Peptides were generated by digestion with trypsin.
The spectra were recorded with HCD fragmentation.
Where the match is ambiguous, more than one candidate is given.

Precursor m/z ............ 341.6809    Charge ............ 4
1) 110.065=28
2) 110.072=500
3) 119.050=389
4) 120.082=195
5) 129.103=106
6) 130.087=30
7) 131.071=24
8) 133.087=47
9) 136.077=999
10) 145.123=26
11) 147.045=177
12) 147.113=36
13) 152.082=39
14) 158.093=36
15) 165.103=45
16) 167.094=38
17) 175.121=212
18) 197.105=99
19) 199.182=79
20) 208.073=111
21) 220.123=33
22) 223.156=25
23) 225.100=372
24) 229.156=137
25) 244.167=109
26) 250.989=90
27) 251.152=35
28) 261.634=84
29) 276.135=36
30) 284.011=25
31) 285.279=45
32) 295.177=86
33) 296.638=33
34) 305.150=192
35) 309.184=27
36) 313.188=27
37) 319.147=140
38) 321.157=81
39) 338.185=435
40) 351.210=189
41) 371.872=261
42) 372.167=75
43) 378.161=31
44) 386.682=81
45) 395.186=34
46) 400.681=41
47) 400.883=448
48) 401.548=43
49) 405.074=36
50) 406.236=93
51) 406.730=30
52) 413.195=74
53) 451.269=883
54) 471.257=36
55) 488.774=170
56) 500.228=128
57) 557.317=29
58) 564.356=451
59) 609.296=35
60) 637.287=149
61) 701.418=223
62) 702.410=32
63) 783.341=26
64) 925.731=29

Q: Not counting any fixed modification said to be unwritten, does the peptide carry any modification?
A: No, nothing to report.

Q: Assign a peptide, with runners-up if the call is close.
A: YSHFQHLLYR (99%)

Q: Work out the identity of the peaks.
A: y1 175.12 | y2 338.19 | y3 451.27 | y4 564.36 | y5 701.42 | y5++ 351.21 | y7++ 488.77 | y8+++ 371.87 | y9+++ 400.88 | b6++ 400.68 | b7+++ 305.15 | y1-NH3 158.09 | y2-NH3 321.16 | y6-NH3++ 406.73 | internal SH-CO 197.11 | internal HL-CO 223.16 | internal SH 225.10 | internal HL 251.15 | internal FQ 276.14 | internal SHF 372.17 | internal HFQ 413.20 | internal SHFQ 500.23 | Imm-H 110.07 | Imm-F 120.08 | Imm-Y 136.08

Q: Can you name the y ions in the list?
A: y1, y2, y3, y4, y5, y7, y8 and y9.

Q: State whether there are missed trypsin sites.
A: Zero missed sites.

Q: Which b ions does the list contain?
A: b6 and b7.

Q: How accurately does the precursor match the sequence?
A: Calculated m/z: 341.6781; error: +8.2 ppm.